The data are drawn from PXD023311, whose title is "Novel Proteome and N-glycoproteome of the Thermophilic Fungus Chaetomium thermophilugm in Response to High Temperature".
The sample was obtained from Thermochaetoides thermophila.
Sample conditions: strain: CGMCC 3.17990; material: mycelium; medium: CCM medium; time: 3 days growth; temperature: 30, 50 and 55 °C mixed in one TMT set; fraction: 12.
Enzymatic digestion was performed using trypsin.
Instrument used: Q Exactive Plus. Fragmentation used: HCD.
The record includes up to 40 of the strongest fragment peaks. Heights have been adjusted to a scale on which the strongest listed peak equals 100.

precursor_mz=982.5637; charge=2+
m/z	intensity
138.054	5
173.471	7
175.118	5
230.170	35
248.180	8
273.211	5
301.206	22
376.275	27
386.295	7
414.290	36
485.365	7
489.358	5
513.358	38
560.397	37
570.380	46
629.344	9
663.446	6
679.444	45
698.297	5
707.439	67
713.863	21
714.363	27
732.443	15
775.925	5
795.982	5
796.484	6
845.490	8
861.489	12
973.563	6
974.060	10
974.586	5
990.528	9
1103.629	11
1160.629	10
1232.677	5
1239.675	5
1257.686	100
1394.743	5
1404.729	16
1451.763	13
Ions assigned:
y(1)+ 376.275
y(2)+ 489.358
y(3)+ 560.397
y(5)+ 732.443
y(6)+ 861.489
y(7)+ 990.528
y(9)+ 1160.629
y(10)+ 1257.686
y(10)++ 629.344
y(11)+ 1394.743
y(12)+ 1451.763
y(13)++ 775.925
b(1)+ 301.206
b(2)+ 414.290
b(3)+ 513.358
b(4)+ 570.380
b(5)+ 707.439
b(9)+ 1103.629
b(10)+ 1232.677
b(12)+ 1404.729
y(10)-H2O+ 1239.675
a(1)+ 273.211
a(2)+ 386.295
a(3)+ 485.365
a(5)+ 679.444
precursor-H2O++ 973.563
cleaved tag 230.170
precursor-H2O++ iso1 974.060
Top hit: (tmt)-ALVGHPGLEEGDALK(tmt) (0.99)
Mods: a TMT 6/10/11-plex tag on the N-terminus and a TMT 6/10/11-plex tag on K15
Theoretical neutral mass: 1963.1144 Da
Precursor mass error: -0.8 ppm
Matched intensity: 85%
Backbone bonds with an ion: 12 of 14
Species: Chaetomium thermophilum